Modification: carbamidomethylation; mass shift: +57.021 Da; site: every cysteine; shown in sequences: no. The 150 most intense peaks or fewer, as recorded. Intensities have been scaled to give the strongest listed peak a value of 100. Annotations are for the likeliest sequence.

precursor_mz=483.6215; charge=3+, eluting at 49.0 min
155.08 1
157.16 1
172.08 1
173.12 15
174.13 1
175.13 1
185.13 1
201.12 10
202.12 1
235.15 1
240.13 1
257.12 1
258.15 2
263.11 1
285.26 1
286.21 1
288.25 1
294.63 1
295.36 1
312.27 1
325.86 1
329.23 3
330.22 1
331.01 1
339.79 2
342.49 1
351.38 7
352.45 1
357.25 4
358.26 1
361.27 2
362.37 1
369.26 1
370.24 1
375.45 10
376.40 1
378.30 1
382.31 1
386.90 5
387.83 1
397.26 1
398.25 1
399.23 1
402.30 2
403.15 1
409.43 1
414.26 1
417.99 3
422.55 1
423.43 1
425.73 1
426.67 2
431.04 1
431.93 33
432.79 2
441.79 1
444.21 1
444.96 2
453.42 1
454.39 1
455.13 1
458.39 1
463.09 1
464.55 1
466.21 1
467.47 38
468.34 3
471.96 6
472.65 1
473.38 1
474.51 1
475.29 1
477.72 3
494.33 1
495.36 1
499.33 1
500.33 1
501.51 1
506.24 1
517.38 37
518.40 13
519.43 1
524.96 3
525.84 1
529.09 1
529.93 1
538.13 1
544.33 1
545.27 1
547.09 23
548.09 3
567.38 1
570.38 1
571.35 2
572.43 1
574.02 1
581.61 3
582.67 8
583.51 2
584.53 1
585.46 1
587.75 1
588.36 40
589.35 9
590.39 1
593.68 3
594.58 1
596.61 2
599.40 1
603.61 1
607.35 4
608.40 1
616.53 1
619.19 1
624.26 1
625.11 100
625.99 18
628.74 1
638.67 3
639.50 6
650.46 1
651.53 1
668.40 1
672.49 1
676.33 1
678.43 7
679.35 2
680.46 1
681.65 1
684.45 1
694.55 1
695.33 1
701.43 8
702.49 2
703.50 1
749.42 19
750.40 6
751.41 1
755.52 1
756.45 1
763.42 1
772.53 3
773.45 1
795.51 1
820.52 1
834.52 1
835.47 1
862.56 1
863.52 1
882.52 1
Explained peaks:
  547.09 y10 2+
  625.11 y12 2+
  201.12 b2
  357.25 b4
  173.12 a2
  329.23 a4
  358.26 b4 iso1
Sequence: SLGVPLSTLSPHLK, 0.99
Modifications: none
Elemental formula: C66H113N17O19
Calculated mass: 1447.8399 Da
Mass error: +1.9 ppm
Matched intensity: 28%
Bonds covered: 2 of 13
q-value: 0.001
From protein: ArsR family transcriptional regulator (H641_02137, U1FFB3)
Species: Cutibacterium granulosum
Residues whose order the peaks leave open: S1-L2, G3-V4, P5-K14

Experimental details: Source organism: Cutibacterium granulosum DSM 20700. For digestion, trypsin was used. Acquired on Orbitrap Fusion Lumos with CID. Fragments were measured at unit resolution, so match them within 0.5 m/z.